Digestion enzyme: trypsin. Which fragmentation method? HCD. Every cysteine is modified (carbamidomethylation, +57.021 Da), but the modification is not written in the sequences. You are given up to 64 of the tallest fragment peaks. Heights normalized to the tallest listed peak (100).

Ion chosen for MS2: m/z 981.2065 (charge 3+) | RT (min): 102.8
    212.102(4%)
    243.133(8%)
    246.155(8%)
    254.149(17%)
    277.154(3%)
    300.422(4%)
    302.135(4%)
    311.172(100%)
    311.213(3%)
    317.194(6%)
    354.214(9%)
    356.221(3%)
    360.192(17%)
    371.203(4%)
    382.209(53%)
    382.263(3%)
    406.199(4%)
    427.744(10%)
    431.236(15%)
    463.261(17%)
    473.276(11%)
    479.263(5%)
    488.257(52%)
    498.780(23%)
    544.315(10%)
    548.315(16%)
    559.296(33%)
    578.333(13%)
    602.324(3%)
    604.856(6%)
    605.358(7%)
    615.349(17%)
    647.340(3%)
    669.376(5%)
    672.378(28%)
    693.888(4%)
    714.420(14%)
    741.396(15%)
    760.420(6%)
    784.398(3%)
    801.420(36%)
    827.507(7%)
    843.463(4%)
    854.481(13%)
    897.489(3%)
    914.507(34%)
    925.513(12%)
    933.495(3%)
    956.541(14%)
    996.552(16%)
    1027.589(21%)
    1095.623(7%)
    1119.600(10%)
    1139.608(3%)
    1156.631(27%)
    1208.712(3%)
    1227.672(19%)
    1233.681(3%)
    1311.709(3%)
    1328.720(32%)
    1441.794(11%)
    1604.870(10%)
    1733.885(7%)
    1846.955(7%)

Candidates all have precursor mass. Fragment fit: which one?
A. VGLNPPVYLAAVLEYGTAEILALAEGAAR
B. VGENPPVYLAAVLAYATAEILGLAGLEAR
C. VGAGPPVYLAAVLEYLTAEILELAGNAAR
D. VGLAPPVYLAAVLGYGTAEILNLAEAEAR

Select C (VGAGPPVYLAAVLEYLTAEILELAGNAAR). b and y ions matched: 5 for A, 2 for B, 23 for C and 1 for D.

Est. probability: 0.99
Fragment assignments:
243.133	int LE
246.155	y2
277.154	int YL
302.135	int TAE
317.194	y3
354.214	a5
356.221	int EIL
360.192	int PVY
382.209	b5
406.199	int LEY
431.236	y4
473.276	int PVYL
479.263	b6
488.257	y5
544.315	int PVYLA
559.296	y6
578.333	b7
615.349	int PVYLAA
672.378	y7
741.396	b8
784.398	y8-NH3
801.420	y8
854.481	b9
897.489	y9-NH3
914.507	y9
925.513	b10
996.552	b11
1027.589	y10
1095.623	b12
1139.608	y11-NH3
1156.631	y11
1208.712	b13
1227.672	y12
1328.720	y13
1441.794	y14
1604.870	y15